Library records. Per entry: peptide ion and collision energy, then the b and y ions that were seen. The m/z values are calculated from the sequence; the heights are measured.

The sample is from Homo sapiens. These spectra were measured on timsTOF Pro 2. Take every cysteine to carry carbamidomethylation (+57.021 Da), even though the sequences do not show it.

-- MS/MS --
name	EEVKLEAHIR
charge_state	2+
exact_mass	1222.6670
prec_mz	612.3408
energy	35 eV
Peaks
259.092 : 5502 b2+; 288.203 : 1538 y2+; 358.161 : 1893 b3+; 425.262 : 7040 y3+; 496.299 : 5976 y4+; 599.340 : 1893 b5+;
625.342 : 6806 y5+; 728.383 : 4792 b6+; 738.426 : 9999 y6+; 866.521 : 4497 y7+; 936.479 : 592 b8+; 965.589 : 2071 y8+

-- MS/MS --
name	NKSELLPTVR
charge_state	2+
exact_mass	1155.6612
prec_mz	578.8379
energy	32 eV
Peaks
472.288 : 9999 y4+; 572.304 : 4028 b5+; 585.372 : 9721 y5+; 698.456 : 7363 y6+; 827.499 : 9442 y7+; 883.488 : 5136 b8+;
914.531 : 3610 y8+; 1042.625 : 3056 y9+

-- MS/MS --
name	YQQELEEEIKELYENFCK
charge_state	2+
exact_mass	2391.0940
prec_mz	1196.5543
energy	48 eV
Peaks
307.143 : 7543 y2+; 454.212 : 7895 y3+; 549.230 : 7192 b4+; 568.255 : 8422 y4+; 662.314 : 4211 b5+; 697.297 : 5087 y5+;
791.357 : 7719 b6+; 860.361 : 9999 y6+; 920.400 : 1754 b7+; 1049.442 : 4384 b8+; 1102.487 : 4736 y8+; 1162.526 : 4560 b9+;
1230.582 : 6313 y9+; 1343.666 : 4560 y10+; 1419.664 : 7016 b11+; 1532.748 : 4384 b12+; 1601.752 : 9120 y12+